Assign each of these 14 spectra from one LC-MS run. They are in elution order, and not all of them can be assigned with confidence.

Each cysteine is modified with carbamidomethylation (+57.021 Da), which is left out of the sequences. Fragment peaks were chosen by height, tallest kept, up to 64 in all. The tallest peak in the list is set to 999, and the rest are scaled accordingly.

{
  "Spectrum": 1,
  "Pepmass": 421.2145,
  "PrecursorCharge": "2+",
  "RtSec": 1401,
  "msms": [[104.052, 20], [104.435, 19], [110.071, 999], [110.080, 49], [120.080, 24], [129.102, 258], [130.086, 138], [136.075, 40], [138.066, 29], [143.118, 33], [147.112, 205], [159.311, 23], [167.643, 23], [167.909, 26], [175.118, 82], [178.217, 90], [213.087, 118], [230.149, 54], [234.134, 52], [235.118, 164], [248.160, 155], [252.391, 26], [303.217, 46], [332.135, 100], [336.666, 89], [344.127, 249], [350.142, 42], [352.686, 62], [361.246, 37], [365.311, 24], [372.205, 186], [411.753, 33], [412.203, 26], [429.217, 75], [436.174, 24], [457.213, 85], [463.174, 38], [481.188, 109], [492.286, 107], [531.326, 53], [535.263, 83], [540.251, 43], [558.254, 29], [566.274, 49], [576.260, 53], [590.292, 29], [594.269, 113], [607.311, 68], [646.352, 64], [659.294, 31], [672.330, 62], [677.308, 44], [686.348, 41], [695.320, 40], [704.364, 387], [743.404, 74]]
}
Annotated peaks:
- 104.052: Imm-M
- 110.071: Imm-H
- 129.102: y1-H2O
- 130.086: y1-NH3
- 147.112: y1
- 213.087: int(PD)
- 230.149: y2-H2O
- 235.118: b2
- 248.160: y2
- 332.135: b3-H2O
- 344.127: int(PDM)
- 350.142: b3
- 352.686: y6++
- 361.246: y3
- 457.213: int(PDML)
- 463.174: b4-H2O
- 481.188: b4
- 492.286: y4
- 566.274: a5
- 576.260: b5-H2O
- 590.292: y5-NH3
- 594.269: b5
- 607.311: y5
- 677.308: b6-H2O
- 686.348: y6-H2O
- 695.320: b6
- 704.364: y6
Suggested sequence: HPDMLTK
Certainty: confident, 99%
Elemental formula: C36H60N10O11S | Monoisotopic mass: 840.4164 Da | Bonds covered: 6 of 6 | Protein's organism: Homo sapiens

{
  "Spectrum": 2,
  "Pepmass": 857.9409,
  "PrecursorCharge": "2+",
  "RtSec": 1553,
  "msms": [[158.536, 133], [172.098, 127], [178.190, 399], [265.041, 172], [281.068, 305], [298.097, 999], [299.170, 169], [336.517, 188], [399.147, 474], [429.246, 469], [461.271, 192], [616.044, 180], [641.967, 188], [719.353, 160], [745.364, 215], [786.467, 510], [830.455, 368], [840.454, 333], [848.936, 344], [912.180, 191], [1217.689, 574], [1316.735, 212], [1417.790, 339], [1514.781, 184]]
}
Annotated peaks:
- 298.097: b2
- 399.147: b3
- 719.353: b13-H2O++
- 786.467: y7
- 848.936: precursor-H2O++
- 1217.689: y11
- 1316.735: y12
- 1417.790: y13
Suggested sequence: CHTVESSKPNTLTLK
Certainty: fairly confident, 90%
Elemental formula: C72H123N21O25S | Monoisotopic mass: 1713.8720 Da | Bonds covered: 4 of 14 | Protein's organism: Homo sapiens

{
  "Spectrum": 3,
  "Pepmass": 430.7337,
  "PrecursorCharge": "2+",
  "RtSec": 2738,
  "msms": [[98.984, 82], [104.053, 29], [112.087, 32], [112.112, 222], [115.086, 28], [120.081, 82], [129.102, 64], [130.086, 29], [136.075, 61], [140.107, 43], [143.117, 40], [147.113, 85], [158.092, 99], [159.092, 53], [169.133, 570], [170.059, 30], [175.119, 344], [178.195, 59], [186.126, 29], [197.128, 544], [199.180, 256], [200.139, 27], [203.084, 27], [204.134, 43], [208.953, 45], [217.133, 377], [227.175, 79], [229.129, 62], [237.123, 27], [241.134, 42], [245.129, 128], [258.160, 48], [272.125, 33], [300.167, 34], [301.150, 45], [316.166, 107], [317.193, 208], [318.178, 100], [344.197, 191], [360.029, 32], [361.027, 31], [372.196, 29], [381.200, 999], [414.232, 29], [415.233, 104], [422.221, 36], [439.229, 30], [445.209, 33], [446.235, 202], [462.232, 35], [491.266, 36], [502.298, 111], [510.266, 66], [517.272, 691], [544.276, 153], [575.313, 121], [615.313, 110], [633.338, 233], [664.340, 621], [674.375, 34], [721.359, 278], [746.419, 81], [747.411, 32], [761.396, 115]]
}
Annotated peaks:
- 112.087: Imm-R-NH3
- 158.092: y1-NH3
- 159.092: Imm-W
- 175.119: y1
- 258.160: a2
- 316.166: y3-NH3
- 422.221: precursor-NH3++
- 445.209: y4-NH3
- 462.232: y4
- 510.266: b4-H2O
- 575.313: y5
- 674.375: y6
Suggested sequence: WVLETGR
Certainty: leaning, 65%
Another precursor seems to contribute: ILMAINGK [z=2] - y1 147.113, y2 204.134, b2 227.175, y3 318.178, y5 502.298, y6 633.338, y7 746.419

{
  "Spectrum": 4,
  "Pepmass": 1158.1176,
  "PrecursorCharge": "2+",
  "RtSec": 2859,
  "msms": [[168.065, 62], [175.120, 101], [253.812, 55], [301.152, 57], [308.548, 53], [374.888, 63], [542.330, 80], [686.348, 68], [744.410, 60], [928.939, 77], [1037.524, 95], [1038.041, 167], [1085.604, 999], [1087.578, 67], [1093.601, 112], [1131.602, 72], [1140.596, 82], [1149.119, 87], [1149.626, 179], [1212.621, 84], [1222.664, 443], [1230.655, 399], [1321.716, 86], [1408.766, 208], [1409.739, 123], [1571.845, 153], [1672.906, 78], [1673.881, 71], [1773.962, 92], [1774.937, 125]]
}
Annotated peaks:
- 175.120: y1
- 301.152: int(GSGV)
- 542.330: b6
- 744.410: b8
- 1037.524: y20++
- 1085.604: y10
- 1093.601: b11
- 1149.119: precursor-H2O++
- 1149.626: precursor-NH3++
- 1212.621: b12-H2O
- 1222.664: y11
- 1230.655: b12
- 1321.716: y12
- 1408.766: y13
- 1571.845: y14
- 1672.906: y15
Suggested sequence: LKGSGVTTYSVHPGTVQSELVR
Certainty: fairly confident, 90%
Elemental formula: C101H167N29O33 | Monoisotopic mass: 2314.2281 Da | Bonds covered: 9 of 21 | Protein's organism: Homo sapiens

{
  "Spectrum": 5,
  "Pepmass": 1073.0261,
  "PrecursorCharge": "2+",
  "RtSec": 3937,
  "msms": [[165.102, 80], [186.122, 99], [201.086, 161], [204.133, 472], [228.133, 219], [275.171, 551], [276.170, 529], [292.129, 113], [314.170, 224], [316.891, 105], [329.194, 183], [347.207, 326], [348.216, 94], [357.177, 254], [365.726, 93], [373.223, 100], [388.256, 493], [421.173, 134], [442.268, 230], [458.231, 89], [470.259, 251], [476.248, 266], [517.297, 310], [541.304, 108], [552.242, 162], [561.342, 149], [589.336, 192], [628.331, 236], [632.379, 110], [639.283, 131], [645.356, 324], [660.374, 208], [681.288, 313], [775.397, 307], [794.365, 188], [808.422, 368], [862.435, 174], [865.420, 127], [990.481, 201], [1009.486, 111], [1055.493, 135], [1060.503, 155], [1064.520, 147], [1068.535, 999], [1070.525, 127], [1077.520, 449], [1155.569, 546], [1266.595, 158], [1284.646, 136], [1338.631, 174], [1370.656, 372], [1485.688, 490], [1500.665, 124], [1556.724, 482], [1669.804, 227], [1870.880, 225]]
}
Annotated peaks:
- 186.122: y2-H2O
- 201.086: int(AE)
- 204.133: y2
- 275.171: y3
- 276.170: b2
- 292.129: int(YQ)
- 314.170: int(AEL)
- 329.194: b3-H2O
- 347.207: b3
- 388.256: y4
- 421.173: int(YQE)
- 442.268: int(KAEL)
- 476.248: b4
- 517.297: y5
- 552.242: int(PYYQ)
- 561.342: a5
- 589.336: b5
- 628.331: y6-NH3
- 632.379: a6
- 645.356: y6
- 660.374: b6
- 681.288: int(PYYQE)
- 775.397: b7
- 808.422: y7
- 862.435: b8
- 990.481: b9
- 1060.503: b10-NH3
- 1064.520: precursor-NH3++
- 1068.535: y9
- 1077.520: b10
- 1155.569: y10
- 1266.595: y11-NH3
- 1370.656: y12
- 1485.688: y13
- 1556.724: y14
- 1669.804: y15
- 1870.880: b16
Suggested sequence: FKAELADSQSPYYQELAGK
Certainty: confident, 99%
Elemental formula: C97H145N23O32 | Monoisotopic mass: 2144.0426 Da | Bonds covered: 15 of 18 | Protein's organism: Homo sapiens

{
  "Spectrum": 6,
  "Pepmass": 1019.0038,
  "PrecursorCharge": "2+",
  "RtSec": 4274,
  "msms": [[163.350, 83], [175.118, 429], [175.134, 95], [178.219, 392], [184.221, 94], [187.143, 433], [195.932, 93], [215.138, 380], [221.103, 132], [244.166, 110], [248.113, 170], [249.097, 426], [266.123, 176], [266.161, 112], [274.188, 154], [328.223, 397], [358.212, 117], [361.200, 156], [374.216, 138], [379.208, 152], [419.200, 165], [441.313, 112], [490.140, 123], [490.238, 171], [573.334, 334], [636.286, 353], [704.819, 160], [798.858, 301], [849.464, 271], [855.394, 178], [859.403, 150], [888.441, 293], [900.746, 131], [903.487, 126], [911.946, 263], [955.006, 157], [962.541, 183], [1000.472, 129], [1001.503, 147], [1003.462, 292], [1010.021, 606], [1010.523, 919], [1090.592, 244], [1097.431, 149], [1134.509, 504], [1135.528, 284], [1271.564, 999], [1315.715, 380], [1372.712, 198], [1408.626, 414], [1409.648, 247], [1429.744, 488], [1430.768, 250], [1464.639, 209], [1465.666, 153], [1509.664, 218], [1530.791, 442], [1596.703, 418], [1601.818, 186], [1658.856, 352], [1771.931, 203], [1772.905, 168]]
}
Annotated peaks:
- 175.118: y1
- 187.143: a2
- 215.138: b2
- 328.223: b3
- 441.313: b4
- 573.334: y5
- 636.286: y11++
- 704.819: y12++
- 798.858: y14++
- 855.394: y15++
- 888.441: y8
- 911.946: y16++
- 1003.462: y9
- 1134.509: y10
- 1271.564: y11
- 1408.626: y12
- 1509.664: y13
- 1596.703: y14
Suggested sequence: TILLSTHHMDEADLLGDR
Certainty: confident, 99%
Elemental formula: C86H141N25O30S | Monoisotopic mass: 2035.9997 Da | Bonds covered: 11 of 17 | Protein's organism: Homo sapiens
Another precursor seems to contribute: QHLGATGGPGAQLGASFLQAR [z=2] - b2 266.123, y3 374.216, b3 379.208, y9 962.541, y10 1090.592, y13 1315.715, y15 1429.744, y16 1530.791, y18 1658.856, y19 1771.931

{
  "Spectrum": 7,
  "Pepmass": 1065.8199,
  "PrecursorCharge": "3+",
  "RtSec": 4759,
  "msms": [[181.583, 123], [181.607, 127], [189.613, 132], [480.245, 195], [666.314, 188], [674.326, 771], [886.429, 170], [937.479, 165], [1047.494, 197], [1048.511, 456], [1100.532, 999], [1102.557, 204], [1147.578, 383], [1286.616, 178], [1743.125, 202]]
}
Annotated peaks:
- 674.326: y5
- 1048.511: b9
- 1100.532: y9
- 1147.578: b10
- 1286.616: y11
Suggested sequence: RLEDQATAYVCENQACSVPITDPCELR
Certainty: tentative, 60%

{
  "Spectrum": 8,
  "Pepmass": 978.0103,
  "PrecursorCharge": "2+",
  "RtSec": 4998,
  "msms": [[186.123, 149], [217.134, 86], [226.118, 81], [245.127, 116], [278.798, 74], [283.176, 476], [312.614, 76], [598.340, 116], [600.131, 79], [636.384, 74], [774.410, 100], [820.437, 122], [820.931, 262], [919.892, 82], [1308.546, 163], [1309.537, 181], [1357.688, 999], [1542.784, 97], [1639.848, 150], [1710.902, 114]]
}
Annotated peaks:
- 186.123: int(GK)
- 217.134: a2
- 226.118: int(APG)
- 245.127: b2
- 283.176: int(PGK)
- 598.340: b6
- 820.437: y14++
- 1357.688: y11
- 1542.784: y13
- 1639.848: y14
- 1710.902: y15
Suggested sequence: FPAPGKPGNYQYTVFLR
Certainty: fairly confident, 90%
Elemental formula: C94H135N23O23 | Monoisotopic mass: 1954.0101 Da | Bonds covered: 4 of 16 | Protein's organism: Homo sapiens

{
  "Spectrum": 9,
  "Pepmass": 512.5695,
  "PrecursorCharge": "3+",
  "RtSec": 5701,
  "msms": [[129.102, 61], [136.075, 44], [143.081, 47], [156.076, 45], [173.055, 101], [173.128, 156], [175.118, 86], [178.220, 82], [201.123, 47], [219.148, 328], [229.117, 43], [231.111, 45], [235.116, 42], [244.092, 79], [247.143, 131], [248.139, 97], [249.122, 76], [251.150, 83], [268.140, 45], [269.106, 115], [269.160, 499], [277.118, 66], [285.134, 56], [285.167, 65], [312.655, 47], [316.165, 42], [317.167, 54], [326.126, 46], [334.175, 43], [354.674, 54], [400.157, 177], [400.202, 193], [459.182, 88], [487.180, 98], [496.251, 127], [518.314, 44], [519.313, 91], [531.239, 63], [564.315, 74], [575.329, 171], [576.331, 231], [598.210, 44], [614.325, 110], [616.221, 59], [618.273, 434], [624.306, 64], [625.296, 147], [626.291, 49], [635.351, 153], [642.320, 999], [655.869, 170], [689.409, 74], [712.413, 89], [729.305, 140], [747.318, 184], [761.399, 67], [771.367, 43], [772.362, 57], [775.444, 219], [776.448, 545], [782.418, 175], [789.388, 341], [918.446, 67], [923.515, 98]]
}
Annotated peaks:
- 201.123: int(ID-CO)
- 229.117: int(ID)
- 248.139: b4-H2O++
- 249.122: int(EF-CO)
- 251.150: y2-H2O
- 268.140: b2-NH3
- 269.106: int(MH)
- 269.160: y2
- 277.118: int(EF)
- 285.167: b2
- 312.655: b5-H2O++
- 400.202: y3
- 487.180: int(SMMH)
- 496.251: b4-NH3
- 531.239: y4
- 614.325: a5
- 618.273: y5
- 624.306: b5-H2O
- 625.296: b5-NH3
- 642.320: b5
- 729.305: y6-H2O
- 747.318: y6
- 772.362: b6-NH3
- 789.388: b6
Suggested sequence: QRIDEFESMMHL
Certainty: confident, 99%
Elemental formula: C65H102N18O21S2 | Monoisotopic mass: 1534.6908 Da | Bonds covered: 7 of 11 | Protein's organism: Homo sapiens

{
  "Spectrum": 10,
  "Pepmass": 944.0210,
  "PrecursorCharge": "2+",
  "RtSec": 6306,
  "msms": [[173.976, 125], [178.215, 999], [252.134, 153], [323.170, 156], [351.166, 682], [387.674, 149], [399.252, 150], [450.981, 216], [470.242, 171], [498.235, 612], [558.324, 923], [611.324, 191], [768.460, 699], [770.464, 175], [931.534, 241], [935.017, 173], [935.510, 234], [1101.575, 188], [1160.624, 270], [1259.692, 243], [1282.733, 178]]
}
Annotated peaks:
- 351.166: b4-NH3
- 498.235: b5-NH3
- 558.324: y5
- 611.324: b6-NH3
- 768.460: y7
- 931.534: y8
- 935.017: precursor-H2O++
- 935.510: precursor-NH3++
- 1101.575: b10-H2O
- 1160.624: y10
- 1259.692: y11
Suggested sequence: QPAAFIVTQYPLPNTVK
Certainty: fairly confident, 90%
Elemental formula: C89H139N21O24 | Monoisotopic mass: 1886.0302 Da | Bonds covered: 5 of 16 | Protein's organism: Homo sapiens

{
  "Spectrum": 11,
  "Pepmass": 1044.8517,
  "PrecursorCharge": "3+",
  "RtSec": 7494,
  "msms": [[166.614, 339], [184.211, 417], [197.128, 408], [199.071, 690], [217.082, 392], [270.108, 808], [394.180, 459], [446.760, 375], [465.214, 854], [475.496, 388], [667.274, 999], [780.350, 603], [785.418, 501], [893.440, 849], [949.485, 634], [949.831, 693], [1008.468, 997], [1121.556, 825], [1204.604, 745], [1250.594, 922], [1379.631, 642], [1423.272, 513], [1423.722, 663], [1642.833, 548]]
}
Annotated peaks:
- 197.128: int(PV)
- 199.071: b2-H2O
- 217.082: b2
- 270.108: b3-H2O
- 394.180: y3
- 465.214: y4
- 667.274: y6
- 780.350: y7
- 893.440: y8
- 1008.468: y9
- 1121.556: y10
- 1250.594: y11
- 1379.631: y12
Suggested sequence: DTAPVLEGLKEEEITKEEIDILSDACSK
Certainty: fairly confident, 90%
Elemental formula: C133H222N32O52S | Monoisotopic mass: 3131.5432 Da | Bonds covered: 10 of 27 | Protein's organism: Homo sapiens

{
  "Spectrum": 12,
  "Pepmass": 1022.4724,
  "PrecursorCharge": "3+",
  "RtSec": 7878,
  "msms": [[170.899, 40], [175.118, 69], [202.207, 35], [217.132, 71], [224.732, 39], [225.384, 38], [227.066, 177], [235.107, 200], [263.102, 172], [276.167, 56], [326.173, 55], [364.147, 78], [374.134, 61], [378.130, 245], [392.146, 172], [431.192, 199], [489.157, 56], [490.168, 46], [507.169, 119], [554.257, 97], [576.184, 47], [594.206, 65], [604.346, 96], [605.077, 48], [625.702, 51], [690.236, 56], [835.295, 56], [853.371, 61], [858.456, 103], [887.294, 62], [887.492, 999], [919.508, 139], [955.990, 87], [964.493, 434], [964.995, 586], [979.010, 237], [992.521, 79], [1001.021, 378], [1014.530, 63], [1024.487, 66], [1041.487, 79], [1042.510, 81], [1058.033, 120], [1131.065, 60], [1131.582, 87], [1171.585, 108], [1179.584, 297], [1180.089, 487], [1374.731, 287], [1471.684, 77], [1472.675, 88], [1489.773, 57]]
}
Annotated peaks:
- 175.118: y1
- 227.066: b2-H2O
- 235.107: int(DF-CO)
- 263.102: int(DF)
- 276.167: y2
- 364.147: a3
- 374.134: b3-H2O
- 378.130: int(DFD)
- 392.146: b3
- 431.192: int(PFAD)
- 489.157: b4-H2O
- 507.169: b4
- 554.257: int(PDLNN)
- 576.184: b5-H2O
- 594.206: b5
- 604.346: y5
- 690.236: b6-H2O
- 858.456: y15++
- 887.492: y8
- 955.990: y17-NH3++
- 964.493: y17++
- 964.995: y17++ isotope
- 1131.065: y20++
- 1179.584: y21++
- 1180.089: y21++ isotope
- 1374.731: y12
Suggested sequence: (+42.01)-SDFDSNPFADPDLNNPFKDPSVTQVTR
Certainty: fairly confident, 90%
Elemental formula: C134H197N35O48 | Monoisotopic mass: 3064.4050 Da | Bonds covered: 12 of 26 | Protein's organism: Homo sapiens

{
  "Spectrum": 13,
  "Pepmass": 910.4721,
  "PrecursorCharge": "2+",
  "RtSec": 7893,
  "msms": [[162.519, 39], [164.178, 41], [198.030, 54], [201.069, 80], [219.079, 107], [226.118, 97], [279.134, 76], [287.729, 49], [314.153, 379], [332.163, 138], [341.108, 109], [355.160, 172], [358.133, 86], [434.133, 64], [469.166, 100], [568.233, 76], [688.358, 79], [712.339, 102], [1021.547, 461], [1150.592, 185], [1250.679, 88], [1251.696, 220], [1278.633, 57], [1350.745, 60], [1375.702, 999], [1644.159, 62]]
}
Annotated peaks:
- 201.069: b2-H2O
- 219.079: b2
- 226.118: int(PQ)
- 314.153: b3-H2O
- 332.163: b3
- 355.160: int(PQE)
- 688.358: y12++
- 712.339: y6
- 1021.547: y9
- 1150.592: y10
- 1278.633: y11
- 1375.702: y12
Suggested sequence: MSIIPQEPVLFTGTMR
Certainty: fairly confident, 90%
Elemental formula: C81H134N20O23S2 | Monoisotopic mass: 1818.9372 Da | Bonds covered: 7 of 15 | Protein's organism: Homo sapiens

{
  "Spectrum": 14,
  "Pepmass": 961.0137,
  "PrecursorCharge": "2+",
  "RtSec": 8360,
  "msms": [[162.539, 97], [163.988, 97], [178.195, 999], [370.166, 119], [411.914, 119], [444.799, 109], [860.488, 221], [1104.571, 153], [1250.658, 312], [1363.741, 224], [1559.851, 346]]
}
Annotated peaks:
- 860.488: y7
- 1250.658: y10
- 1363.741: y11
- 1559.851: y13
Suggested sequence: ITM(+15.99)PVIFNEPLSFLQR
Certainty: fairly confident, 90%
Elemental formula: C89H141N21O24S | Monoisotopic mass: 1920.0179 Da | Bonds covered: 4 of 15 | Protein's organism: Homo sapiens

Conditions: Sample source (organism): Homo sapiens. Experimental condition: material: retinal pigment epithelium, organelle-enriched fraction; clinical group: early AMD (Minnesota Grading System stage 2). The protease used was trypsin. Instrument | Orbitrap Fusion Lumos.